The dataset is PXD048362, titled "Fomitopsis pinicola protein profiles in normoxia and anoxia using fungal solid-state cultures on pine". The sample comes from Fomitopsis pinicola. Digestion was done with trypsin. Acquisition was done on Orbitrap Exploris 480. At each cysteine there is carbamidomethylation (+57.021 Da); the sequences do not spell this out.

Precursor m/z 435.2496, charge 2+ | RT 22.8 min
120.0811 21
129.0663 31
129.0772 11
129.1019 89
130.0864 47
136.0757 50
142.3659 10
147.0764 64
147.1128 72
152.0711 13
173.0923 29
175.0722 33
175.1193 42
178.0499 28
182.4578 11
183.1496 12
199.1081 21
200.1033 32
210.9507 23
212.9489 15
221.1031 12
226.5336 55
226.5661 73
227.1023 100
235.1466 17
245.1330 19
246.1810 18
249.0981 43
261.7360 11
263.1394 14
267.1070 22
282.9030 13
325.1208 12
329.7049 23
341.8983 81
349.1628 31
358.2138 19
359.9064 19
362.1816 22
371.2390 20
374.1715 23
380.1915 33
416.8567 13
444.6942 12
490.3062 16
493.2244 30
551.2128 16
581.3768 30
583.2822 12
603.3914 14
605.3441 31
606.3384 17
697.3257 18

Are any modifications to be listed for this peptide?
The answer is no.

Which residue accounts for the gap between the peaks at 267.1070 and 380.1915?
That is a gap of 113.0845, so it matches leucine or isoleucine (L/I) (residue mass 113.0841).

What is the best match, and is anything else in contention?
EHIMLVK (confidence 90%)

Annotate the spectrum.
129.1019 y1-H2O+ | 147.1128 y1+ | 130.0864 y1-NH3+ | 249.0981 b2-H2O+ | 380.1915 b3+ | 493.2244 b4-H2O+ | 267.1070 b2+ | 362.1816 b3-H2O+ | 358.2138 internal-IML | 246.1810 y2+ | 490.3062 y4+ | 603.3914 y5+

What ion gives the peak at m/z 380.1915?
Ion: b3+. m/z: 380.1915. Corresponds to the first 3 residues (EHI), charge 1+.

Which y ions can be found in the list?
y1, y2, y4 and y5.